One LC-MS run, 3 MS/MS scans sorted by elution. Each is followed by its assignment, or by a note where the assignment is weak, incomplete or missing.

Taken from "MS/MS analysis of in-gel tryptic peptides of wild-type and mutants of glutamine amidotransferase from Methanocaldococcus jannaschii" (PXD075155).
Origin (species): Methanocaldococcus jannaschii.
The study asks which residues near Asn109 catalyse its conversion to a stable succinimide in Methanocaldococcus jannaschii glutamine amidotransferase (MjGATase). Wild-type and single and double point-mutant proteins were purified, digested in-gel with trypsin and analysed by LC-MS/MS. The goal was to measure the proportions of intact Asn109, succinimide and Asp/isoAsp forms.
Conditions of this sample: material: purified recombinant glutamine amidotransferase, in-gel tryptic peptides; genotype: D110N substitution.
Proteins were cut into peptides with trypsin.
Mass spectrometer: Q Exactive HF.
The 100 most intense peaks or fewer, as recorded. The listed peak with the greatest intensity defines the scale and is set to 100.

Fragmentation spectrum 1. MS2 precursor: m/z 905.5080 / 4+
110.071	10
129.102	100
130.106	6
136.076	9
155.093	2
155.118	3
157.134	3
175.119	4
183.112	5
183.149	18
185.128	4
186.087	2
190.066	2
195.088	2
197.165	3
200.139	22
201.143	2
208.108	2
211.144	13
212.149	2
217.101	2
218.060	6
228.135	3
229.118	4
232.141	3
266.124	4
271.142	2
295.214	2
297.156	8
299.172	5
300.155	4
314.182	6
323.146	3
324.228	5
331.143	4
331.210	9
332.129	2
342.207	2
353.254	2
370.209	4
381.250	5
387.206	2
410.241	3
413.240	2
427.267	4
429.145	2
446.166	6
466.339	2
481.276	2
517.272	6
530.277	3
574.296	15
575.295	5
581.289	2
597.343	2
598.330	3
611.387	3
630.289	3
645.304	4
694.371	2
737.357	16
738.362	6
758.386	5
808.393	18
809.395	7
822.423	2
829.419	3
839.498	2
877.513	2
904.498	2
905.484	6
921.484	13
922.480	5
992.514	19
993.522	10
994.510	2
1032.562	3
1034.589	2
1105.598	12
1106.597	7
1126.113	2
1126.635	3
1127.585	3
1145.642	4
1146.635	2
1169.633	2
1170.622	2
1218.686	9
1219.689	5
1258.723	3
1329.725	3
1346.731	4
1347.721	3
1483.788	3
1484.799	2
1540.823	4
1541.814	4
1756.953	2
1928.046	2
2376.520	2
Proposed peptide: AKNCIDIALNAKLPILGICLGHQLIALAYGGEVGR as its M+1 isotope
Posterior probability: 95%
Interpreted peaks:
| m/z | ion |
|---|---|
| 175.12 | y1 |
| 232.14 | y2 |
| 331.21 | y3 |
| 517.27 | y5 |
| 574.30 | y6 |
| 737.36 | y7 |
| 808.39 | y8 |
| 921.48 | y9 |
| 992.51 | y10 |
| 1105.60 | y11 |
| 1218.69 | y12 |
| 1346.73 | y13 |
| 1483.79 | y14 |
| 1540.82 | y15 |
| 200.14 | b2 |
| 314.18 | b3 |
| 530.28 | b5 |
| 645.30 | b6 |
| 758.39 | b7 |
| 829.42 | b8 |
| 1127.59 | b11 |
| 1034.59 | b30^3 |
| 1329.73 | y13-NH3 |
| 183.11 | b2-NH3 |
| 297.16 | b3-NH3 |
| 157.13 | internal IA-CO |
| 183.15 | internal LP-CO |
| 185.13 | internal IA |
| 186.09 | internal NA |
| 190.07 | internal NC-CO |
| 195.09 | internal GH |
| 211.14 | internal LP |
| 217.10 | internal CI |
| 218.06 | internal NC |
| 228.14 | internal LN |
| 229.12 | internal ID |
| 266.12 | internal HQ |
| 299.17 | internal ALN |
| 300.16 | internal DIA |
| 323.15 | internal GHQ |
| 324.23 | internal LPI |
| 331.14 | internal NCI |
| 332.13 | internal CID |
| 370.21 | internal ALNA |
| 381.25 | internal PILG |
| 387.21 | internal LGIC |
| 413.24 | internal IDIA |
| 427.27 | internal LNAK |
| 597.34 | internal PILGIC |
| 110.07 | immonium H |
| 136.08 | immonium Y |
| 201.14 | b2 isotope |
| 212.15 | internal LP isotope |
| 575.30 | y6 isotope |
| 738.36 | y7 isotope |
| 809.40 | y8 isotope |
| 922.48 | y9 isotope |
| 993.52 | y10 isotope |
| 1106.60 | y11 isotope |
| 1219.69 | y12 isotope |
| 1484.80 | y14 isotope |
| 1541.81 | y15 isotope |

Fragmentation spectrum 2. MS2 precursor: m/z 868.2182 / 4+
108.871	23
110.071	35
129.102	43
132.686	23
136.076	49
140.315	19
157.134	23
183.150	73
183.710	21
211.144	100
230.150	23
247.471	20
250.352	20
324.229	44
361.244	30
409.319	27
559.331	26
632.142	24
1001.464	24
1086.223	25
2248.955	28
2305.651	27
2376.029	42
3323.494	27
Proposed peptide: LPILGICLGHQLIALAYGGEVGRAEAEEYALTK as its M+1 isotope
Posterior probability: 55%
Other candidates: other - 45%
Interpreted peaks:
| m/z | ion |
|---|---|
| 361.24 | y3 |
| 211.14 | b2 |
| 324.23 | b3 |
| 129.10 | y1-H2O |
| 230.15 | y2-H2O |
| 183.15 | a2 |
| 110.07 | immonium H |
| 136.08 | immonium Y |

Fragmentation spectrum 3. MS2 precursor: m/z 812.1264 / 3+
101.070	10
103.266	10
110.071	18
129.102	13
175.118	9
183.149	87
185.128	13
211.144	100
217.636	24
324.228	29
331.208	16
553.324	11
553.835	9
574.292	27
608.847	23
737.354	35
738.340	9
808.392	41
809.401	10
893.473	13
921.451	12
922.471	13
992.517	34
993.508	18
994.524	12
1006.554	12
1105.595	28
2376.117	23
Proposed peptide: LPILGICLGHQLIALAYGGEVGRA
Posterior probability: 60%
Other candidates: other - 40%
Interpreted peaks:
| m/z | ion |
|---|---|
| 808.39 | y8 |
| 992.52 | y10 |
| 211.14 | b2 |
| 324.23 | b3 |
| 183.15 | a2 |
| 185.13 | internal IA |
| 101.07 | immonium Q |
| 110.07 | immonium H |
| 809.40 | y8 isotope |